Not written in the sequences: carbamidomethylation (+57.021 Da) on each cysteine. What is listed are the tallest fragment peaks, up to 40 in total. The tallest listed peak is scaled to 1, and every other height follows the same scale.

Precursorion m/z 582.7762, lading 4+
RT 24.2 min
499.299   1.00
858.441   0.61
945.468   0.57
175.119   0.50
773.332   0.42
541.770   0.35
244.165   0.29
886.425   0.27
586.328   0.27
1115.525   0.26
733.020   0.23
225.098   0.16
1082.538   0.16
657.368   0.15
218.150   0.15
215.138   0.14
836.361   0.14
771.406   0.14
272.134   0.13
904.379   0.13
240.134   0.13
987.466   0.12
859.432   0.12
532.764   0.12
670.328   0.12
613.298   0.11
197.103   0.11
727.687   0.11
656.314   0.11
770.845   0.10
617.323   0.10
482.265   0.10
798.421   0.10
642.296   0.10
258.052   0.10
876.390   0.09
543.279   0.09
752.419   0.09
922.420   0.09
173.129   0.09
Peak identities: y1 175.119, internal HS-CO 197.103, internal IT 215.138, internal HS 225.098, y2-NH3 272.134, y4-NH3 482.265, y4 499.299, y10-H2O(2+) 532.764, y10(2+) 541.770, y5 586.328, y12(2+) 656.314, y6 657.368, y22(3+) 733.020, b16-NH3(2+) 770.845, y7 771.406, b9 773.332, b17(2+) 836.361, y8 858.441, b10 904.379, y9 945.468, y10 1082.538
Shortlist:
* MGDGRAGAGMITQHSSNASPINR - 99%
Formula: C92H154N34O33S2; Monoisotopic mass: 2327.0859 Da; Precursor mass error: -4.4 ppm; Backbone bonds with an ion: 12 of 22; Source protein: SAFB-like transcription modulator (SLTM, Q9NWH9); Observed mass: 2327.076 Da; Order taken from the database: G2-G9, T12-Q13, P20-N22

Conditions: The sample material stems from Homo sapiens. Sample details: clinical group: rheumatoid arthritis; material: CD14+ monocytes; method: LC-MS/MS Q Exactive. The proteins underwent trypsin digestion. Ions fragmented via HCD.